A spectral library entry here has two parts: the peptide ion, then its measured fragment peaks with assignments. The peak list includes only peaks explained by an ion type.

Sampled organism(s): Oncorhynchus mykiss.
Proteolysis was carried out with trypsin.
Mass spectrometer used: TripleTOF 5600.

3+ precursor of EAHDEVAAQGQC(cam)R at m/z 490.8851
260.617: 5 "y4²⁺", 324.645: 5 "y5²⁺", 335.149: 9 "y2", 338.150: 5 "b3", 412.181: 7 "b8²⁺",
453.172: 10 "b4", 476.207: 9 "b9²⁺", 520.228: 100 "y4", 582.213: 16 "b5", 631.263: 25 "y5-NH3",
648.289: 29 "y5", 663.280: 11 "b6-H2O", 681.278: 37 "b6", 702.296: 7 "y6-NH3", 719.323: 22 "y6",
734.299: 5 "b7-H2O", 752.333: 62 "b7", 790.374: 14 "y7", 805.342: 4 "b8-H2O", 823.362: 21 "b8",
951.399: 4 "b9"
Reliability: 99%